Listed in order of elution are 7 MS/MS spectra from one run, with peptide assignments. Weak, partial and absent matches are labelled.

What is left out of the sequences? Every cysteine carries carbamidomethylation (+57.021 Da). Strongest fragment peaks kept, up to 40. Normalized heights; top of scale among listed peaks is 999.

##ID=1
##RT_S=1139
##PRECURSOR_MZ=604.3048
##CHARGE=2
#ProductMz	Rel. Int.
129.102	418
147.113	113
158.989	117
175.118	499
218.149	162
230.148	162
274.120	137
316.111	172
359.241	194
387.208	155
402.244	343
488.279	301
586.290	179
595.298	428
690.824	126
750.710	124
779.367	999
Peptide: no confident match

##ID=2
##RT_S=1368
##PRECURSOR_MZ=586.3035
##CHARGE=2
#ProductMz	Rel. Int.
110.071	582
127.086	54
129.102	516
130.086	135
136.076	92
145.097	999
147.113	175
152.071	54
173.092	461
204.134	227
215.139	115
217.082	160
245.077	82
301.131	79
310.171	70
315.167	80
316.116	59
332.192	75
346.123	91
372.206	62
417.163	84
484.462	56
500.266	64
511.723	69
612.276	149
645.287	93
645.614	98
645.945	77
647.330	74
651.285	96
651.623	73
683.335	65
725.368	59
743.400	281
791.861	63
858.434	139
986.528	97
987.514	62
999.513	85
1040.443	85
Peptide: none found

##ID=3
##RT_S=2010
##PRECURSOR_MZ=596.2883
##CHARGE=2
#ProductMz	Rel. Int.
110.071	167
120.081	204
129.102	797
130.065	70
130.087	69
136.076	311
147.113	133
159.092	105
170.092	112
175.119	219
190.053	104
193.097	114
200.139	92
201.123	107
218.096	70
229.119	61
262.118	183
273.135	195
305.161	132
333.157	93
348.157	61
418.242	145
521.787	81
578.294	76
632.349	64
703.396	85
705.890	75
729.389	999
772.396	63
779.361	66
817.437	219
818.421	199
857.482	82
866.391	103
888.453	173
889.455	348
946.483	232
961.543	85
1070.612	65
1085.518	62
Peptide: NMEEEVAITR
Reliability: 0.70
Labelled peaks: 175.119 (y1), 218.096 (a2), 817.437 (y7), 946.483 (y8)

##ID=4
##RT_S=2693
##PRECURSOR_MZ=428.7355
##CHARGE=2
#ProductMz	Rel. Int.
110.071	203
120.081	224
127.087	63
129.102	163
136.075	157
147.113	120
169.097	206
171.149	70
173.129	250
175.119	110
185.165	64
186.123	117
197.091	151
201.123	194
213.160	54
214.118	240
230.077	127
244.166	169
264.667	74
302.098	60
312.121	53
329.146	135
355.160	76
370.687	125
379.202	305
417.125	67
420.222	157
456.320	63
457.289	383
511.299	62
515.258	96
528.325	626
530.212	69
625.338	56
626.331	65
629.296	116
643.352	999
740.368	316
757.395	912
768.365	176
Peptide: unidentified

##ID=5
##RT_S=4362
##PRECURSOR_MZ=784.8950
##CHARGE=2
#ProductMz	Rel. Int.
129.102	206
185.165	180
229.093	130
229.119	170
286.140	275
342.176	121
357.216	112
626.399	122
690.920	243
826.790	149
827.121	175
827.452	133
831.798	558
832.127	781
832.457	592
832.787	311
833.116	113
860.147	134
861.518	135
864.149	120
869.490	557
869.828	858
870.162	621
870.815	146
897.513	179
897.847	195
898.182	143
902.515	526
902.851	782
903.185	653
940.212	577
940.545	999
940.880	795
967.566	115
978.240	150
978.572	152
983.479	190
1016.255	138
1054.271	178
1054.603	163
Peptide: unassigned

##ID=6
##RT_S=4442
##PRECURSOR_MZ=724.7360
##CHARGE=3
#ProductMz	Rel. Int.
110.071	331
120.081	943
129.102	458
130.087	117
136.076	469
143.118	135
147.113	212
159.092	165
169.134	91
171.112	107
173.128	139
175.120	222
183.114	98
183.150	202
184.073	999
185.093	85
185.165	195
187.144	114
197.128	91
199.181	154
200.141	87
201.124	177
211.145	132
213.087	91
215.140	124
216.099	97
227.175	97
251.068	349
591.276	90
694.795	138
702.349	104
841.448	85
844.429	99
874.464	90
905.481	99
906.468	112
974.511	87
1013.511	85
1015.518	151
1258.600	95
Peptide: no confident match

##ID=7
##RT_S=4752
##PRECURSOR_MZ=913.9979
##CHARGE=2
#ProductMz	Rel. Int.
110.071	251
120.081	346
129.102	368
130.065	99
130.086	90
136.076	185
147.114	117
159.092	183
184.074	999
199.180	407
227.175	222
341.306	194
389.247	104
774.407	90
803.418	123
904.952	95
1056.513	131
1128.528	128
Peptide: unknown

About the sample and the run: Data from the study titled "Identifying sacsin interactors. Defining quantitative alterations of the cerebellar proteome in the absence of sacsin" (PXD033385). Species listed for the study: Homo sapiens and Mus musculus. The sample: strain: C57BL/6; material: cerebellum; genotype: Sacs knockout; extract: whole tissue lysate (8 M urea); method: Orbitrap Exploris 480. Protein cleavage by trypsin. Fragmentation technique: HCD.